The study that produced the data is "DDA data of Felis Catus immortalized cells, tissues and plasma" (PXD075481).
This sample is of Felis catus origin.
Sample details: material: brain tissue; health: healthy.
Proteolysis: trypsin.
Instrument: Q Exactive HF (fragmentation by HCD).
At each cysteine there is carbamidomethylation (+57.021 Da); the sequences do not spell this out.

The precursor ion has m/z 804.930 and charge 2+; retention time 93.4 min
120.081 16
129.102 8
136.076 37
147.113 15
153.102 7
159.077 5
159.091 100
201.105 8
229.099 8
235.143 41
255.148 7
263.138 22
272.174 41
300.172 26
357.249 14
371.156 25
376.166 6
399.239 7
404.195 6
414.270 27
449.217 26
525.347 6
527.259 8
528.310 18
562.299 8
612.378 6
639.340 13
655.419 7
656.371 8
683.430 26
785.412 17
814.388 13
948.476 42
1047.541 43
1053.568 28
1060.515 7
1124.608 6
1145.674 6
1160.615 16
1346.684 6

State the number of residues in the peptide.
Its length is 13 residues.

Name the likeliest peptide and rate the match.
YVWLVYEQNGPLK - high

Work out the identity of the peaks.
147.113 -> y1, 357.249 -> y3, 414.270 -> y4, 528.310 -> y5, 656.371 -> y6, 785.412 -> y7, 948.476 -> y8, 1047.541 -> y9, 1160.615 -> y10, 263.138 -> b2, 449.217 -> b3, 562.299 -> b4, 129.102 -> y1-H2O, 639.340 -> y6-NH3, 235.143 -> a2, 272.174 -> int. WL-CO, 300.172 -> int. WL, 399.239 -> int. VWL, 136.076 -> immonium Y, 159.091 -> immonium W

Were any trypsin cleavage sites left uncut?
None present.